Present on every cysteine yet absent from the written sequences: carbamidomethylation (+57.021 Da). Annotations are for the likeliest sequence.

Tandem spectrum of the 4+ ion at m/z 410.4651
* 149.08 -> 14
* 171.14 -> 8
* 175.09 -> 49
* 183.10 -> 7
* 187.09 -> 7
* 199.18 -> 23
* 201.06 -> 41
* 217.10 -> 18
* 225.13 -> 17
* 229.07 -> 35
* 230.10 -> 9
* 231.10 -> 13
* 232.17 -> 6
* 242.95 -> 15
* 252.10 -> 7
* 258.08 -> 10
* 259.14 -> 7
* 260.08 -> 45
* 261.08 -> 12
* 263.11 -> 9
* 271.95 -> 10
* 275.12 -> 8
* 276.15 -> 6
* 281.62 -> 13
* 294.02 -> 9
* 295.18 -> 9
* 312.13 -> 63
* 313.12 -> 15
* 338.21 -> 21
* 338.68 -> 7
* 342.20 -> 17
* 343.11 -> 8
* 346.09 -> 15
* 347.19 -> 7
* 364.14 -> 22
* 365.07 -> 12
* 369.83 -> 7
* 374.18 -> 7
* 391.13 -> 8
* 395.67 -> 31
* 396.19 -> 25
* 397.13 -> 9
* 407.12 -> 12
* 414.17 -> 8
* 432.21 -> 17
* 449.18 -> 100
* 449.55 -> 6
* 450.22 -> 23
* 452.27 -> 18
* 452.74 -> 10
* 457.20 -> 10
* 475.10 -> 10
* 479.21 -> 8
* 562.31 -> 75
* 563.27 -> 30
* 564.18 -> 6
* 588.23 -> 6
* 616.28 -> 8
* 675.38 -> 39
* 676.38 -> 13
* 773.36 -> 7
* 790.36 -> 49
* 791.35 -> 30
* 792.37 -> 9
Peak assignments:
175.09: y(1) +R
312.13: y(2) +H
449.18: y(3) +H
225.13: y(3)++
562.31: y(4) +L
281.62: y(4)++
675.38: y(5) +L
338.21: y(5)++
790.36: y(6) +D
395.67: y(6)++
452.27: y(7)++ +I
260.08: b(2) +MQ
407.12: b(3) +F
432.21: y(3)-NH3
773.36: y(6)-NH3
563.27: y(4) M+1
676.38: y(5) M+1
791.35: y(6) M+1
Match: MQFDTLIDLLHHR
Confidence: confident
Share of listed intensity explained: 54% | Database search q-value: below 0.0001 | From protein: AMP-dependent synthetase and ligase (Tery_2109, Q113H9)

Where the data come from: organism=Trichodesmium erythraeum IMS101. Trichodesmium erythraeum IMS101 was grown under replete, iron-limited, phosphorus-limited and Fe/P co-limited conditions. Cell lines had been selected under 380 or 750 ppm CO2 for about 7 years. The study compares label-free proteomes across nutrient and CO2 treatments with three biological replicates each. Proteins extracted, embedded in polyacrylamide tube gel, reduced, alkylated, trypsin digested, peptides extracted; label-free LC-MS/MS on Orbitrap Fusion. Sample conditions: strain: IMS101. Enzymatic digestion was performed using trypsin. The mass spectrometer was Orbitrap Fusion. Fragment tolerance: 0.5 m/z.